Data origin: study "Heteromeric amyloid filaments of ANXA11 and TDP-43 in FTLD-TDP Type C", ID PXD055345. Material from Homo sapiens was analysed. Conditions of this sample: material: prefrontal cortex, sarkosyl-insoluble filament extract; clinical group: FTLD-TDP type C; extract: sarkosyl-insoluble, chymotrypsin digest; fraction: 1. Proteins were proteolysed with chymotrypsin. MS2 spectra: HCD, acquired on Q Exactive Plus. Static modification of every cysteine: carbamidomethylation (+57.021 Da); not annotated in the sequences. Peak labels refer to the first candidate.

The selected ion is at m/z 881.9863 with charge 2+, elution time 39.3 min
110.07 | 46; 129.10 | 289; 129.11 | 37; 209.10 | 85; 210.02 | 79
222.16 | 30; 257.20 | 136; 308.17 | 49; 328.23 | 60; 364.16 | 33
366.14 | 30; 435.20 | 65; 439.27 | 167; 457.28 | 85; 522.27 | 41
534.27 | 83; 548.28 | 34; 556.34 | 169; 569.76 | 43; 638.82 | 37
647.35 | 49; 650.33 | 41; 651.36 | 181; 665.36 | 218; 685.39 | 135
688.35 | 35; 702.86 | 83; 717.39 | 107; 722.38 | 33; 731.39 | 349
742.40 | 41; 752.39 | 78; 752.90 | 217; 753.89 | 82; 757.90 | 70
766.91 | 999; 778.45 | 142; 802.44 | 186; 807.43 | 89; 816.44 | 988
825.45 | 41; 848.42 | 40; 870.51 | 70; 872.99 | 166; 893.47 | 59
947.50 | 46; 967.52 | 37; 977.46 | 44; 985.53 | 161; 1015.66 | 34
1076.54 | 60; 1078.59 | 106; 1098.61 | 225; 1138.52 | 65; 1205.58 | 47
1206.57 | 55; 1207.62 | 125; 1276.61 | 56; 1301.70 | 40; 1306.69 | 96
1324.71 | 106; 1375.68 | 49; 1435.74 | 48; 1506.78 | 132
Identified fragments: y4 at 439.27; y6 at 665.36; y7 at 778.45; y8 at 893.47; y10 at 1078.59; y11 at 1207.62; y12 at 1306.69; y13 at 1435.74; y14 at 1506.78; y14++ at 753.89; b2 at 257.20; b3 at 328.23; b4 at 457.28; b5 at 556.34; b6 at 685.39; b7 at 742.40; b8 at 870.51; b9 at 985.53; b10 at 1098.61; b12 at 1324.71; b13++ at 731.39; b14++ at 766.91; b15++ at 816.44; y6-H2O at 647.35; b9-H2O at 967.52; b13-H2O++ at 722.38; b14-H2O++ at 757.90; b15-H2O++ at 807.43; parent-H2O++ at 872.99; int. HA at 209.10; int. HAV at 308.17; int. PEH at 364.16; int. PEHA at 435.20; int. PEHAV at 534.27; imm(H) at 110.07
Peptide candidates:
1) KKAEVEGKDLPEHAVL (very strong)
Mods: none
Formula: C78H131N21O25
Share of listed intensity explained: 72%
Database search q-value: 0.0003
Source protein: Heterogeneous nuclear ribonucleoprotein U (HNRNPU, Q00839)
Protein positions: 619-634
Neutral mass: 1761.958 Da
Peptide ends: one end was not made by the enzyme
Stretches of unproven order: P11-E12